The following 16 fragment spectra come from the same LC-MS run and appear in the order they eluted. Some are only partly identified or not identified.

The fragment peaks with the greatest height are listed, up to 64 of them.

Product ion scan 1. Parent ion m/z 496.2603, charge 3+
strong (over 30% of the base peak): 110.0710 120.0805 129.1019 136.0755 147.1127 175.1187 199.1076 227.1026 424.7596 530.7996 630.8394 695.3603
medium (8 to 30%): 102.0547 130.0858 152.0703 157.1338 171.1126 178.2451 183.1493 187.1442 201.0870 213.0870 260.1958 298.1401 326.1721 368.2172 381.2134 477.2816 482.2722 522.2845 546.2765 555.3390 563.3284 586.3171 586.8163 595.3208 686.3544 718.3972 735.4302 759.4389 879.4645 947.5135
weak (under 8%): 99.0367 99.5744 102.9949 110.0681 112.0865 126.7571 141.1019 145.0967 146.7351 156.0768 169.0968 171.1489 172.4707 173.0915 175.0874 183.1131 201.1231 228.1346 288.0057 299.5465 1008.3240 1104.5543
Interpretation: PEAEPDIYGAIRR
Assignment confidence: firm
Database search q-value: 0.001; Taxon: Prevotella intermedia; Residues whose order the peaks leave open: Y8-R12
Labelled peaks: 175.1187 (y1+), 735.4302 (y6+), 368.2172 (y6++), 424.7596 (y7++), 482.2722 (y8++), 530.7996 (y9++), 595.3208 (y10++), 630.8394 (y11++), 695.3603 (y12++), 227.1026 (b2+), 298.1401 (b3+), 555.3390 (y5-NH3+), 718.3972 (y6-NH3+), 522.2845 (y9-NH3++), 586.3171 (y10-H2O++), 686.3544 (y12-H2O++), 199.1076 (a2+), 173.0915 (internal-EA-CO), 201.0870 (internal-EA), 213.0870 (internal-PD), 326.1721 (internal-PDI), 102.0547 (immonium E), 112.0865 (immonium R-NH3), 136.0755 (immonium Y), 586.8163 (y10-H2O++ isotope)

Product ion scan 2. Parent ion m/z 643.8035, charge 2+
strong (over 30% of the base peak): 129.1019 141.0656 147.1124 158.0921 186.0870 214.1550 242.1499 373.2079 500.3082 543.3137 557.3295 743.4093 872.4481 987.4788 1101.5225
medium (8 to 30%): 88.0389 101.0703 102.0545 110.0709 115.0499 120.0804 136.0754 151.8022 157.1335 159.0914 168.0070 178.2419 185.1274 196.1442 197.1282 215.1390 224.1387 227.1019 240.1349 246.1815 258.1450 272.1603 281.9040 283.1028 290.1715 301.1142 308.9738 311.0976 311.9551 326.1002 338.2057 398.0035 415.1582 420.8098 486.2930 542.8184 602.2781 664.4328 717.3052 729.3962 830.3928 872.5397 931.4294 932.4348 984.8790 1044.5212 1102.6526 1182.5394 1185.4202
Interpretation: NANDEWGPLE(+14.02)K
Assignment confidence: good
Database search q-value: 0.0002; Residues whose order the peaks leave open: N1-A2, P8-L9
Labelled peaks: 147.1124 (y1+), 290.1715 (y2+), 500.3082 (y4+), 557.3295 (y5+), 743.4093 (y6+), 872.4481 (y7+), 987.4788 (y8+), 1101.5225 (y9+), 186.0870 (b2+), 415.1582 (b4+), 129.1019 (y1-H2O+), 272.1603 (y2-H2O+), 283.1028 (b3-NH3+), 158.0921 (a2+), 301.1142 (internal-AND), 88.0389 (immonium D), 102.0545 (immonium E), 159.0914 (immonium W)

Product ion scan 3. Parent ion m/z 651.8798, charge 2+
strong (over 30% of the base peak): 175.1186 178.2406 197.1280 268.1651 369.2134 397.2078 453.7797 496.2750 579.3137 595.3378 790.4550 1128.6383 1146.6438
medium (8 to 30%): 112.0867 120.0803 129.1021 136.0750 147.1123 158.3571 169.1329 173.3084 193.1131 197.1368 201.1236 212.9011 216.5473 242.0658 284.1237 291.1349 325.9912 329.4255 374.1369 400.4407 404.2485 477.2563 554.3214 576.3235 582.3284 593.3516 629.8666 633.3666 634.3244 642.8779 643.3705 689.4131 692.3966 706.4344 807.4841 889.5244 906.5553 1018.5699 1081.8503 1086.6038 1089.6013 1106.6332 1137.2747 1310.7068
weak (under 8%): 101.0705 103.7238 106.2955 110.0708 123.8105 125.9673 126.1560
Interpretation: (+26.02)-LGAEVTLVYRR
Assignment confidence: good
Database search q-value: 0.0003; Residues whose order the peaks leave open: V8-R10
Labelled peaks: 175.1186 (y1+), 593.3516 (y4+), 706.4344 (y5+), 807.4841 (y6+), 404.2485 (y6++), 906.5553 (y7+), 453.7797 (y7++), 1106.6332 (y9+), 582.3284 (y10++), 197.1280 (b2+), 268.1651 (b3+), 397.2078 (b4+), 496.2750 (b5+), 1128.6383 (b10+), 477.2563 (y3-NH3+), 576.3235 (y4-NH3+), 689.4131 (y5-NH3+), 790.4550 (y6-NH3+), 889.5244 (y7-NH3+), 1018.5699 (y8-NH3+), 1089.6013 (y9-NH3+), 579.3137 (b6-H2O+), 692.3966 (b7-H2O+), 169.1329 (a2+), 369.2134 (a4+), 642.8779 (precursor-H2O++), 643.3705 (precursor-NH3++), 201.1236 (internal-VT), 112.0867 (immonium R-NH3), 136.0750 (immonium Y)

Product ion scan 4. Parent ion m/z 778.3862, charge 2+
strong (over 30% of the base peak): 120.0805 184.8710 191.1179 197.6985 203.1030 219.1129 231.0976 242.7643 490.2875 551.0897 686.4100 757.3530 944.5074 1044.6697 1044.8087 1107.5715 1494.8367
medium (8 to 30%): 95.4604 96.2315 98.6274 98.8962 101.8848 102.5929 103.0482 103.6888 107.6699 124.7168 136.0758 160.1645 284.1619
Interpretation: FATEYGSNPVSLE(+14.02)K
Assignment confidence: tentative
Labelled peaks: 490.2875 (y4+), 686.4100 (y6+), 944.5074 (y9+), 1107.5715 (y10+), 219.1129 (b2+), 191.1179 (a2+), 203.1030 (internal-TE-CO), 231.0976 (internal-TE), 284.1619 (internal-PVS), 120.0805 (immonium F), 136.0758 (immonium Y)

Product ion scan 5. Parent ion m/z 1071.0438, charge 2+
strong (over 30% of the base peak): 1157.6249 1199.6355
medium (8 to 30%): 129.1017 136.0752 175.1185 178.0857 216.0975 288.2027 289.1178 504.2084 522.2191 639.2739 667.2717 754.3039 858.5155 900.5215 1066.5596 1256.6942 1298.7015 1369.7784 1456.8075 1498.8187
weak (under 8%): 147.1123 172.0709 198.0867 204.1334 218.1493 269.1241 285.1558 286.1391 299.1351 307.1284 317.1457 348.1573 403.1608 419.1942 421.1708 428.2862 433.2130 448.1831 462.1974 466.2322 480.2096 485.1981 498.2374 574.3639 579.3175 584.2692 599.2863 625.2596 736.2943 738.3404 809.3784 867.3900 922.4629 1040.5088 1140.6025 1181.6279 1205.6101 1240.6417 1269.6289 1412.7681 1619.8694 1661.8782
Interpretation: (+42.01)-YTNTYSIVPSDNAVATVKR
Assignment confidence: good
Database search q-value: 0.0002; Taxon: Prevotella intermedia; Residues whose order the peaks leave open: Y1-T2, P9-D11, N12-V14, A15-K18
Labelled peaks: 175.1185 (y1+), 574.3639 (y5+), 858.5155 (y8+), 1157.6249 (y11+), 579.3175 (y11++), 1256.6942 (y12+), 1369.7784 (y13+), 1456.8075 (y14+), 1619.8694 (y15+), 307.1284 (b2+), 421.1708 (b3+), 522.2191 (b4+), 1140.6025 (y11-NH3+), 289.1178 (b2-H2O+), 403.1608 (b3-H2O+), 504.2084 (b4-H2O+), 667.2717 (b5-H2O+), 754.3039 (b6-H2O+), 867.3900 (b7-H2O+), 178.0857 (a1+), 198.0867 (internal-TN-H2O), 216.0975 (internal-TN), 285.1558 (internal-NAV), 299.1351 (internal-TNT-H2O), 317.1457 (internal-TNT), 480.2096 (internal-TNTY), 485.1981 (internal-PSDNA), 584.2692 (internal-PSDNAV), 136.0752 (immonium Y)

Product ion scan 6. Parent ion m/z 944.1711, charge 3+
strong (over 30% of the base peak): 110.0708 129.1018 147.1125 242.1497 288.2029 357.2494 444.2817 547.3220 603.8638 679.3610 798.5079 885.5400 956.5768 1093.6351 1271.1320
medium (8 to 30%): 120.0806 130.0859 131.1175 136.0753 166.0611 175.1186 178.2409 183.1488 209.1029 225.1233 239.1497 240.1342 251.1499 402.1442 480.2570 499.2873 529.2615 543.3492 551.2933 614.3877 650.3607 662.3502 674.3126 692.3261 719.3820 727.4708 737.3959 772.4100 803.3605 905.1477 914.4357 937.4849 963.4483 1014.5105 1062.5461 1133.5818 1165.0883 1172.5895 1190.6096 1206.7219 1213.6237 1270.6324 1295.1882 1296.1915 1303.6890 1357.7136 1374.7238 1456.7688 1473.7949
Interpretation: IQKEYGEDKVIAVC(+47.98)IHASALAVSPLK
Assignment confidence: good
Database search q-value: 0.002; Residues whose order the peaks leave open: I1-Q2, K3-E4, G6-D8, K9-V10, P24-L25
Labelled peaks: 147.1125 (y1+), 357.2494 (y3+), 444.2817 (y4+), 543.3492 (y5+), 614.3877 (y6+), 727.4708 (y7+), 798.5079 (y8+), 885.5400 (y9+), 956.5768 (y10+), 1093.6351 (y11+), 547.3220 (y11++), 1206.7219 (y12+), 603.8638 (y12++), 1357.7136 (y13+), 679.3610 (y13++), 1295.1882 (y24++), 242.1497 (b2+), 499.2873 (b4+), 662.3502 (b5+), 963.4483 (b8+), 1190.6096 (b10+), 1303.6890 (b11+), 1374.7238 (b12+), 1473.7949 (b13+), 737.3959 (b13++), 129.1018 (y1-H2O+), 130.0859 (y1-NH3+), 225.1233 (b2-NH3+), 1172.5895 (b10-H2O+), 209.1029 (internal-HA), 251.1499 (internal-IH), 402.1442 (internal-C(+47.98)IH), 110.0708 (immonium H), 136.0753 (immonium Y)

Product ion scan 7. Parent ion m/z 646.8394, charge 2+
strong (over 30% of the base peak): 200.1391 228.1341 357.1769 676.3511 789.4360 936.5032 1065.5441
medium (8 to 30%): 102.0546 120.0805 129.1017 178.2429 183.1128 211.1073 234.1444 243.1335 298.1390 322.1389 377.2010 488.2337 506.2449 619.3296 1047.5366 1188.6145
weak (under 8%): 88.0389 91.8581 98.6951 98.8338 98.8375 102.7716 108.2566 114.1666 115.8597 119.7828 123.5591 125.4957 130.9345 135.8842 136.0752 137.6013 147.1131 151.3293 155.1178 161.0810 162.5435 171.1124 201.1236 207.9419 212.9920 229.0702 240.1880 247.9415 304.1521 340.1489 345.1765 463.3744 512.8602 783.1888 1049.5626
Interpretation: NLEFIGLEE(+14.02)SK
Assignment confidence: tentative
Other possibilities: NLEFIGLE(+14.02)ESK (speculative)
The site of the modification is ambiguous.
Labelled peaks, taking the likeliest candidate: 147.1131 (y1+), 234.1444 (y2+), 377.2010 (y3+), 506.2449 (y4+), 619.3296 (y5+), 676.3511 (y6+), 789.4360 (y7+), 936.5032 (y8+), 1065.5441 (y9+), 228.1341 (b2+), 357.1769 (b3+), 129.1017 (y1-H2O+), 488.2337 (y4-H2O+), 1047.5366 (y9-H2O+), 211.1073 (b2-NH3+), 340.1489 (b3-NH3+), 200.1391 (a2+), 171.1124 (internal-IG), 243.1335 (internal-LE), 102.0546 (immonium E), 120.0805 (immonium F)

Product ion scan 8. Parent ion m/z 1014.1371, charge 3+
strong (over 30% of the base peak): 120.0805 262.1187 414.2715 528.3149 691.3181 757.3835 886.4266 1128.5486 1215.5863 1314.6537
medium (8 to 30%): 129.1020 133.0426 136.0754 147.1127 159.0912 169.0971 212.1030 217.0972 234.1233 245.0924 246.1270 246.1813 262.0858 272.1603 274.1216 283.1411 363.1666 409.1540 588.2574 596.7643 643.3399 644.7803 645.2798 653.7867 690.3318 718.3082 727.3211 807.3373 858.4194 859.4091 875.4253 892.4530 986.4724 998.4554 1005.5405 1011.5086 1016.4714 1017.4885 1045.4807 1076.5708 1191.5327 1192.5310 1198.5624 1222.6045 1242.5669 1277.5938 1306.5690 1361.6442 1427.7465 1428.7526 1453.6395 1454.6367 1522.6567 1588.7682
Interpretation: FNTN(+0.98)GRPAWM(+15.99)NFC(+57.02)IVSLEENDNPAVK
Assignment confidence: good
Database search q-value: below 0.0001; Residues whose order the peaks leave open: F1-N2, N4-R6, P7-A8, L17-E18, P23-A24
Labelled peaks: 147.1127 (y1+), 246.1813 (y2+), 414.2715 (y4+), 528.3149 (y5+), 643.3399 (y6+), 757.3835 (y7+), 886.4266 (y8+), 1128.5486 (y10+), 1215.5863 (y11+), 1314.6537 (y12+), 1427.7465 (y13+), 998.4554 (y17++), 262.1187 (b2+), 363.1666 (b3+), 691.3181 (b6+), 859.4091 (b8+), 1045.4807 (b9+), 1192.5310 (b10+), 596.7643 (b10++), 1306.5690 (b11+), 653.7867 (b11++), 1453.6395 (b12+), 727.3211 (b12++), 807.3373 (b13++), 129.1020 (y1-H2O+), 1198.5624 (y11-NH3+), 245.0924 (b2-NH3+), 588.2574 (b10-NH3++), 1242.5669 (b11-CH4SO+), 644.7803 (b11-H2O++), 645.2798 (b11-NH3++), 718.3082 (b12-H2O++), 234.1233 (a2+), 1017.4885 (a9+), 169.0971 (internal-PA), 212.1030 (internal-NP), 246.1270 (internal-C(+57.02)I-CO), 262.0858 (internal-M(+15.99)N), 274.1216 (internal-C(+57.02)I), 283.1411 (internal-NPA), 409.1540 (internal-M(+15.99)NF), 120.0805 (immonium F), 133.0426 (immonium C(cam)), 159.0912 (immonium W), 1428.7526 (y13+ isotope), 1454.6367 (b12+ isotope)

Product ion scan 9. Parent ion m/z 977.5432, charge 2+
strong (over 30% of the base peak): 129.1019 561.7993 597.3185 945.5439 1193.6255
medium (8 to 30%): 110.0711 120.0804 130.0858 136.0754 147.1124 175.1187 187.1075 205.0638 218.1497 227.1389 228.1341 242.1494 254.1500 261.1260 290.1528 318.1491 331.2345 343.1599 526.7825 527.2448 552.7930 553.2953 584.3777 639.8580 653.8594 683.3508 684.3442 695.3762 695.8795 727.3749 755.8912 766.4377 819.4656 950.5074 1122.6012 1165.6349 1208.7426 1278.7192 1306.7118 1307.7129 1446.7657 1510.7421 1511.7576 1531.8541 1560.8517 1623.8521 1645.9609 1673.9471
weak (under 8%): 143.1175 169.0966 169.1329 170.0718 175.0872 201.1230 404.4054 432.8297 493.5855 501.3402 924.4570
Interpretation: (+26.02)-VTGQDRPGLTAAIM(+15.99)GILAK
Assignment confidence: fair
Labelled peaks: 147.1124 (y1+), 218.1497 (y2+), 331.2345 (y3+), 501.3402 (y5+), 227.1389 (b2+), 527.2448 (b5+), 683.3508 (b6+), 950.5074 (b9+), 1122.6012 (b11+), 561.7993 (b11++), 1193.6255 (b12+), 597.3185 (b12++), 1306.7118 (b13+), 653.8594 (b13++), 727.3749 (b14++), 755.8912 (b15++), 1623.8521 (b16+), 129.1019 (y1-H2O+), 130.0858 (y1-NH3+), 201.1230 (y2-NH3+), 584.3777 (y6-CH4SO+), 552.7930 (b11-H2O++), 1446.7657 (b15-CH4SO+), 1165.6349 (a12+), 1278.7192 (a13+), 945.5439 (precursor-CH4SO++), 205.0638 (internal-M(+15.99)G), 261.1260 (internal-IM(+15.99)), 318.1491 (internal-IM(+15.99)G), 553.2953 (b11-H2O++ isotope), 1307.7129 (b13+ isotope)

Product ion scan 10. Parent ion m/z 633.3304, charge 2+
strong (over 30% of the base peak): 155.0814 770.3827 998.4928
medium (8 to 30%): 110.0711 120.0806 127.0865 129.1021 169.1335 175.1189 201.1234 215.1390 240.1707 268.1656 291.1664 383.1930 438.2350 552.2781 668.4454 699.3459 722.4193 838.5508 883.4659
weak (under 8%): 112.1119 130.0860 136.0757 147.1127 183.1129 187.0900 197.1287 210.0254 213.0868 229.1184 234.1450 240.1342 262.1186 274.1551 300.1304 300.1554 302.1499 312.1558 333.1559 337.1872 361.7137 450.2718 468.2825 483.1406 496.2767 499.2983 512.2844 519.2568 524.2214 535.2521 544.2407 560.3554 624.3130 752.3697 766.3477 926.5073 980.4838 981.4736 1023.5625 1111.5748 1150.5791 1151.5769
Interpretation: (+26.02)-AGLDLAFNFGSK
Assignment confidence: good
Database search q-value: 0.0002; Residues whose order the peaks leave open: A1-G2
Labelled peaks: 147.1127 (y1+), 234.1450 (y2+), 291.1664 (y3+), 438.2350 (y4+), 552.2781 (y5+), 699.3459 (y6+), 770.3827 (y7+), 883.4659 (y8+), 998.4928 (y9+), 1111.5748 (y10+), 155.0814 (b2+), 268.1656 (b3+), 383.1930 (b4+), 496.2767 (b5+), 129.1021 (y1-H2O+), 130.0860 (y1-NH3+), 535.2521 (y5-NH3+), 752.3697 (y7-H2O+), 980.4838 (y9-H2O+), 981.4736 (y9-NH3+), 1150.5791 (y11-H2O+), 1151.5769 (y11-NH3+), 127.0865 (a2+), 240.1707 (a3+), 468.2825 (a5+), 201.1234 (internal-LD-CO), 229.1184 (internal-LD), 262.1186 (internal-FN), 300.1554 (internal-DLA), 333.1559 (internal-AFN), 120.0806 (immonium F)

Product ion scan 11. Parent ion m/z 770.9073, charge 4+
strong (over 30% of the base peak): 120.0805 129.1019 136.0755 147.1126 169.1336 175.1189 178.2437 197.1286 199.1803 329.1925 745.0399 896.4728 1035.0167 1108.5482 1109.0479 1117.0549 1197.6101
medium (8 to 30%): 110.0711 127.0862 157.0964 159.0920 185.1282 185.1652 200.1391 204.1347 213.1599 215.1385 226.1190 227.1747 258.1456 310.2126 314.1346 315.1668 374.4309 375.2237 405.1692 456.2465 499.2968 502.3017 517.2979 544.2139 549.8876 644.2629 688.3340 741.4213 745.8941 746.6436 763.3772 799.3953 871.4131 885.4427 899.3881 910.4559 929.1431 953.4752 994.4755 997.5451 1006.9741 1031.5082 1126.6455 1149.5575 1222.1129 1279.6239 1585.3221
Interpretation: VPVLIDNIFYDFDKATLRPESEAALDK at M+1
Assignment confidence: good
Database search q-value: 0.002; Residues whose order the peaks leave open: V1-P2, V3-I5, N7-I8, D11-E22, L25-D26
Labelled peaks: 147.1126 (y1+), 375.2237 (y3+), 517.2979 (y5+), 953.4752 (y17++), 1035.0167 (y18++), 1108.5482 (y19++), 1222.1129 (y21++), 1279.6239 (y22++), 197.1286 (b2+), 129.1019 (y1-H2O+), 169.1336 (a2+), 310.2126 (internal-PVL), 314.1346 (internal-PES), 315.1668 (internal-DKA), 456.2465 (internal-LIDN), 120.0805 (immonium F), 136.0755 (immonium Y), 1109.0479 (y19++ isotope)

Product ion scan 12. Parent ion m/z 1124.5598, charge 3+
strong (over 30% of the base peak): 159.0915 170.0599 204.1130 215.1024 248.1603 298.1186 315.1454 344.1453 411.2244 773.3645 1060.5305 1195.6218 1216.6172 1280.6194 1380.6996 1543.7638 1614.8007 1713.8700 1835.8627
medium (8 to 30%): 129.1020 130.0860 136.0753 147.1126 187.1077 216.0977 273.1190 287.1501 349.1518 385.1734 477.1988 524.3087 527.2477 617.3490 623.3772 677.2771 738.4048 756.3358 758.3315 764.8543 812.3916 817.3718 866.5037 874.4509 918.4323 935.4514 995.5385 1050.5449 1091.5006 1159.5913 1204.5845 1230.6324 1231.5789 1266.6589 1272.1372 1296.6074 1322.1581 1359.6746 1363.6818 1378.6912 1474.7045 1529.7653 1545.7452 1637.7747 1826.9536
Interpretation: WQN(+0.98)SVLTAGSEVSNALVAYNAAEEKDVLYTK
Assignment confidence: fair
Other possibilities: WQNSVLTAGSEVSN(+0.98)ALVAYNAAEEKDVLYTK (speculative)
The site of the modification is ambiguous.
Labelled peaks, taking the likeliest candidate: 147.1126 (y1+), 248.1603 (y2+), 411.2244 (y3+), 524.3087 (y4+), 623.3772 (y5+), 738.4048 (y6+), 866.5037 (y7+), 995.5385 (y8+), 1195.6218 (y10+), 1266.6589 (y11+), 1380.6996 (y12+), 1543.7638 (y13+), 1614.8007 (y14+), 1713.8700 (y15+), 1826.9536 (y16+), 1322.1581 (y25++), 315.1454 (b2+), 129.1020 (y1-H2O+), 130.0860 (y1-NH3+), 1363.6818 (y12-NH3+), 298.1186 (b2-NH3+), 812.3916 (b7-H2O+), 287.1501 (a2+), 187.1077 (internal-SV), 215.1024 (internal-DV), 216.0977 (internal-AGS), 273.1190 (internal-SNA), 349.1518 (internal-AYN), 136.0753 (immonium Y), 159.0915 (immonium W)

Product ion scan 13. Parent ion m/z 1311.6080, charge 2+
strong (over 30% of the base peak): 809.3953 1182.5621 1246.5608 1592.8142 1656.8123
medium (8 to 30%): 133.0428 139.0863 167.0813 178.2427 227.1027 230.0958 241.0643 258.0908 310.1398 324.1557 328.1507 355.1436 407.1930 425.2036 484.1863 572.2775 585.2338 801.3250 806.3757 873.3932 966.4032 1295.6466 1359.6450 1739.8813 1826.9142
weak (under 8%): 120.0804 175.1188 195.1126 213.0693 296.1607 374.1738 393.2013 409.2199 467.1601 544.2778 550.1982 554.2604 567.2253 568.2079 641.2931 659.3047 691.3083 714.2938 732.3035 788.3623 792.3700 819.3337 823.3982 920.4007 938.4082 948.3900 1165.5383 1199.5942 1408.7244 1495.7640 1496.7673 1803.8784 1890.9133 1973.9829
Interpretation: C(+57.02)PPETFSFPSLLPM(+31.99)IPGM(+15.99)YAYR
Assignment confidence: tentative
Other possibilities: C(+57.02)PPETFSFPSLLPM(+31.99)IP(+15.99)GMYAYR (tentative)
The site of the modification is ambiguous.
Labelled peaks, taking the likeliest candidate: 175.1188 (y1+), 409.2199 (y3+), 572.2775 (y4+), 873.3932 (y7+), 1246.5608 (y10+), 1359.6450 (y11+), 1656.8123 (y14+), 1803.8784 (y15+), 1890.9133 (y16+), 258.0908 (b2+), 355.1436 (b3+), 484.1863 (b4+), 585.2338 (b5+), 732.3035 (b6+), 819.3337 (b7+), 966.4032 (b8+), 809.3953 (y7-CH4SO+), 1182.5621 (y10-CH4SO+), 1295.6466 (y11-CH4SO+), 1408.7244 (y12-CH4SO+), 1495.7640 (y13-CH4SO+), 1592.8142 (y14-CH4SO+), 1739.8813 (y15-CH4SO+), 1826.9142 (y16-CH4SO+), 1973.9829 (y17-CH4SO+), 567.2253 (b5-H2O+), 714.2938 (b6-H2O+), 801.3250 (b7-H2O+), 948.3900 (b8-H2O+), 133.0428 (a1+), 230.0958 (a2+), 938.4082 (a8+), 310.1398 (internal-PET-H2O), 324.1557 (internal-PPE), 328.1507 (internal-PET), 374.1738 (internal-LPM(+31.99)), 425.2036 (internal-PPET), 659.3047 (internal-PPETFS), 120.0804 (immonium F), 1496.7673 (y13-CH4SO+ isotope)

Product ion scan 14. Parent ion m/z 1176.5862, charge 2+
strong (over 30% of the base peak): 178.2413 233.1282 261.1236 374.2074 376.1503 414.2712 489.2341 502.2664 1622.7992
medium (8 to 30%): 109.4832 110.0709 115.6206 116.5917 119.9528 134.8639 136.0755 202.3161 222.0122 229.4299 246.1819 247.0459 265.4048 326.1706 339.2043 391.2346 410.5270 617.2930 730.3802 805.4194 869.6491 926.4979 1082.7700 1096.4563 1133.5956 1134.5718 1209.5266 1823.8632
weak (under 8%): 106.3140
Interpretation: IDPYLQPLYDSLEDM(+31.99)IPAVK
Assignment confidence: tentative
Labelled peaks: 246.1819 (y2+), 414.2712 (y4+), 805.4194 (y7+), 1134.5718 (y10+), 1622.7992 (y14+), 326.1706 (b3+), 489.2341 (b4+), 730.3802 (b6+), 339.2043 (internal-LQP), 374.2074 (internal-PYL), 376.1503 (internal-DPY), 502.2664 (internal-PYLQ), 136.0755 (immonium Y)

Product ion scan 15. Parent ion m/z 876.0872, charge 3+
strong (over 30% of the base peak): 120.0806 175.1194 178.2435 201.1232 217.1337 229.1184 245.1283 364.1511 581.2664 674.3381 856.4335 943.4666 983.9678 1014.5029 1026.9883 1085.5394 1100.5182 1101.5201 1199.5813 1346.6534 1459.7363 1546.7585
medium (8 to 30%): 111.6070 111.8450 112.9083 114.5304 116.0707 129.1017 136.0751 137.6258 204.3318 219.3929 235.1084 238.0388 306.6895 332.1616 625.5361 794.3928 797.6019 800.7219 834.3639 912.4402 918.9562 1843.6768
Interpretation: IDTPFSEFE(+14.02)SLFNAASFKENYR
Assignment confidence: fair
Other possibilities: IDTPFSE(+14.02)FESLFNAASFKENYR (speculative)
The site of the modification is ambiguous.
Labelled peaks, taking the likeliest candidate: 175.1194 (y1+), 581.2664 (y4+), 856.4335 (y6+), 943.4666 (y7+), 1014.5029 (y8+), 1085.5394 (y9+), 1199.5813 (y10+), 1346.6534 (y11+), 1459.7363 (y12+), 1546.7585 (y13+), 918.9562 (y15++), 1026.9883 (y17++), 1100.5182 (y18++), 229.1184 (b2+), 201.1232 (a2+), 217.1337 (internal-PF-CO), 235.1084 (internal-FS), 245.1283 (internal-PF), 332.1616 (internal-PFS), 364.1511 (internal-FSE), 120.0806 (immonium F), 136.0751 (immonium Y)

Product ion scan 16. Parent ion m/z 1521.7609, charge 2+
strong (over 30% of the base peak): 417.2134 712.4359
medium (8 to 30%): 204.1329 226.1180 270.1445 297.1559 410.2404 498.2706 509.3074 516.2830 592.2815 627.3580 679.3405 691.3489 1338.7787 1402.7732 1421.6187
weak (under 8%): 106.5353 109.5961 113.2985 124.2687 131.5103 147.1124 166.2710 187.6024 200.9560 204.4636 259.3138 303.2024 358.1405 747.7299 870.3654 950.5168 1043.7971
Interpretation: (+42.01)-LNFVYADETFNGNIPYLM(+15.99)AVPQALVGK
Assignment confidence: tentative
Labelled peaks: 147.1124 (y1+), 204.1329 (y2+), 303.2024 (y3+), 712.4359 (y7+), 1402.7732 (y13+), 270.1445 (b2+), 417.2134 (b3+), 516.2830 (b4+), 679.3405 (b5+), 1338.7787 (y13-CH4SO+), 498.2706 (b4-H2O+), 226.1180 (internal-PQ), 297.1559 (internal-PQA), 410.2404 (internal-PQAL), 509.3074 (internal-PQALV), 592.2815 (internal-PYLM(+15.99)A), 691.3489 (internal-PYLM(+15.99)AV)

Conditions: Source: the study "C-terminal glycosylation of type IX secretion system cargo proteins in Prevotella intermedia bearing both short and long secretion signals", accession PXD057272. Organism(s): Prevotella intermedia ATCC 25611 = DSM 20706. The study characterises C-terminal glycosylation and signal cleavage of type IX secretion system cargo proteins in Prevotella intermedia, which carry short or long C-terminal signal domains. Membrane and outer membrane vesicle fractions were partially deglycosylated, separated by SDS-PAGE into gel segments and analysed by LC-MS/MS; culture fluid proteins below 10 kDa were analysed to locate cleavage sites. The sample: strain: ATCC 25611; medium: brain-heart infusion and tryptic soy broth with hemin, vitamin K and cysteine; time: 24 h growth. The proteins underwent trypsin digestion. For these measurements the instrument was Orbitrap Fusion Lumos.